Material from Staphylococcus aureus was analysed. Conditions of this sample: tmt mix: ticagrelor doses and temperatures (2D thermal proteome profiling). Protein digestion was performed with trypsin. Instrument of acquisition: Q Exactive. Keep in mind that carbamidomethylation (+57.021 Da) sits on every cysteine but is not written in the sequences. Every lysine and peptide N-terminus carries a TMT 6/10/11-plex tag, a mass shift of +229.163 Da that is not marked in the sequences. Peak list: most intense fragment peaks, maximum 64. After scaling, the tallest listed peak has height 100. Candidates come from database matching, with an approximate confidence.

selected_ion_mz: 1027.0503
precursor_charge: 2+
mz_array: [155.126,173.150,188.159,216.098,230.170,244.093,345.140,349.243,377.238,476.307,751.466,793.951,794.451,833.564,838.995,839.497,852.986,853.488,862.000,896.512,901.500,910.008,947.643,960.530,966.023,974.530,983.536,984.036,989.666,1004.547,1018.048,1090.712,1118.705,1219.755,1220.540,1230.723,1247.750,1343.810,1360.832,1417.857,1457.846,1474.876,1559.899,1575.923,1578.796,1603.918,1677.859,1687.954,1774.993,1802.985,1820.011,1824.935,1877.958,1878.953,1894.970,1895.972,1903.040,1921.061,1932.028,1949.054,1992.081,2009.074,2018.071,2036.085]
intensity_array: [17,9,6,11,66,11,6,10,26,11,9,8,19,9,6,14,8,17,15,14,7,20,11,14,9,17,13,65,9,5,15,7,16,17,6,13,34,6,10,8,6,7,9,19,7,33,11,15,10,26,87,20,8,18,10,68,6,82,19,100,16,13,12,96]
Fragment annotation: 1220.540 is y11; 377.238 is b1 +F; 476.307 is b2 +V; 833.564 is b3 +K; 989.666 is b4 +R; 1118.705 is b5 +E; 1247.750 is b6 +E; 1360.832 is b7 +L; 1417.857 is b8 +G; 1474.876 is b9 +G; 1603.918 is b10 +E; 852.986 is b11++ +T; 910.008 is b12++ +N; 974.530 is b13++ +E; 1230.723 is b6-NH3; 1343.810 is b7-NH3; 1457.846 is b9-NH3; 793.951 is b10-NH3++; 1687.954 is b11-NH3; 901.500 is b12-NH3++; 966.023 is b13-NH3++; 349.243 is a1; 1090.712 is a5; 1219.755 is a6; 1575.923 is a10; 1018.048 is precursor-H2O++; 244.093 is int(GGE); 345.140 is int(ETN); 230.170 is whole tag
Top candidate: FVKREELGGETNES (confidence 99%)
PTMs: only the fixed ones | Chemical formula: C83[13C]8H147N21[15N]2O30 | Mass error: -1.6 ppm | Cleavages seen: 13 of 13 | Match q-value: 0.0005 | Species: Staphylococcus aureus